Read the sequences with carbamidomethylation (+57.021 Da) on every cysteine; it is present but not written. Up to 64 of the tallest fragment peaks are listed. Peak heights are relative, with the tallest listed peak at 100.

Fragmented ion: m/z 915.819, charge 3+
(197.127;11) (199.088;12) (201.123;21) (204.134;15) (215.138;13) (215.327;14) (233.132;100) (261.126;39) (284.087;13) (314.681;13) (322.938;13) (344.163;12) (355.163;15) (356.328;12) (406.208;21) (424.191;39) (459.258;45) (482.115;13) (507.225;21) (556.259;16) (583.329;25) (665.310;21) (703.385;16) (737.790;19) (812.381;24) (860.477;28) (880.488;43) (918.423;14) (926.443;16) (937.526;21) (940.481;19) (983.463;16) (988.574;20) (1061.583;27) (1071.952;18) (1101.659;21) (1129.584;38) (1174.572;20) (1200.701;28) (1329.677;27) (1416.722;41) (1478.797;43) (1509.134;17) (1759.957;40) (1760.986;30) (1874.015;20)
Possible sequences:
#1 M(ox)IYTVTFNPAIDYVIKVDDLTLGK | 90%
Mods: oxidation on M1
Elemental formula: C127H201N27O38S
Explained intensity: 51%
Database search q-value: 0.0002
Source protein: Tagatose-6-phosphate kinase (pfkB, B0MH64)
Residues: 1-24
What each peak is: 197.127 b2-CH4SO; 201.123 y4-NH3(2+); 204.134 y2; 215.138 int. LT; 233.132 a2; 261.126 b2; 314.681 y6-H2O(2+); 424.191 b3; 507.225 b4-H2O; 860.477 y8; 880.488 y16(2+); 937.526 y17(2+); 988.574 y9; 1061.583 y19(2+); 1101.659 y10; 1200.701 y11; 1478.797 y13; 1759.957 y16; 1874.015 y17

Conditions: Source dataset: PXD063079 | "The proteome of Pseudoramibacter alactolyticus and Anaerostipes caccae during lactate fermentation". Organisms in this study: Anaerostipes caccae and Pseudoramibacter alactolyticus. Sample conditions: material: cells; time: mid-exponential phase. Protease: trypsin. Spectra were recorded on Q Exactive using HCD fragmentation.